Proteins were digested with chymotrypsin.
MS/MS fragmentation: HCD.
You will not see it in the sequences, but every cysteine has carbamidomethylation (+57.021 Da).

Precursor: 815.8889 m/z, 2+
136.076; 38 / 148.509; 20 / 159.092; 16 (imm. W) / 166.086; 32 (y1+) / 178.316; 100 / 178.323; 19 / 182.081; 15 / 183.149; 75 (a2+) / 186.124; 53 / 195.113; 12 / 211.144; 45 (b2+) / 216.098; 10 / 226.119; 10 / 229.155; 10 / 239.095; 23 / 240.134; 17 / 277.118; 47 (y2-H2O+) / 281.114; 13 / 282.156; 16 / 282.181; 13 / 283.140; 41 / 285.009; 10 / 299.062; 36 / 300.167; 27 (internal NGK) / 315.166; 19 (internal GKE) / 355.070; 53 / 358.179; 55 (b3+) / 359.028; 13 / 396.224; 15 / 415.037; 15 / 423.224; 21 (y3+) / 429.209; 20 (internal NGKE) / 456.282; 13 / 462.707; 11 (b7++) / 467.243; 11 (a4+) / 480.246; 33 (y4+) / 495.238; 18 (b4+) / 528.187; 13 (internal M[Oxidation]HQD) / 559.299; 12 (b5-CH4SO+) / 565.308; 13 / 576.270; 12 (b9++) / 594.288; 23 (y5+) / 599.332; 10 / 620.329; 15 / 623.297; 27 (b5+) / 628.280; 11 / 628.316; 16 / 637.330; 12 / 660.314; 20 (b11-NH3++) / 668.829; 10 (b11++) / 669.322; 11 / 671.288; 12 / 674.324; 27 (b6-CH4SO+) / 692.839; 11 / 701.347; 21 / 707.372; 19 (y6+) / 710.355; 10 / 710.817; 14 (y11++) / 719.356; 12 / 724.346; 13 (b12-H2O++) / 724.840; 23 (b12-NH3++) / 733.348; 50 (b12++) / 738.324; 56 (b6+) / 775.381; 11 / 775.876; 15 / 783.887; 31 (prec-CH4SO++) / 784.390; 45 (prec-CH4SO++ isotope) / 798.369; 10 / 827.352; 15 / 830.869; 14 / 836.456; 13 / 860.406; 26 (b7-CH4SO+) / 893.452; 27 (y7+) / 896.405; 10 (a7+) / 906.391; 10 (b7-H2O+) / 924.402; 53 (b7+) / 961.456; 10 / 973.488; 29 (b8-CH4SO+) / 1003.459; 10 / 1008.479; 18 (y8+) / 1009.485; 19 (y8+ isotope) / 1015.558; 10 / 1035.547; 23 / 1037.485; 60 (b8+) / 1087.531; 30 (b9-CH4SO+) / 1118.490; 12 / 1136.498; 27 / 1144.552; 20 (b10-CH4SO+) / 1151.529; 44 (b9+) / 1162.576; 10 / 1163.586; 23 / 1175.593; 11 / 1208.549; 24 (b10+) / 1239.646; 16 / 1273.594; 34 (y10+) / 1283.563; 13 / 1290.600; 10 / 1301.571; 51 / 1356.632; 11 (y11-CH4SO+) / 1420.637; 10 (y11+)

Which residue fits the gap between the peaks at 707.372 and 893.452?
The residue mass of tryptophan (W) is 186.079, which matches the gap of 186.080.

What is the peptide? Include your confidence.
1) PIM[Oxidation]HQDWLNGKEF (prob. 0.99)

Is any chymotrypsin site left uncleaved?
2; cleavage was missed after W7 and L8.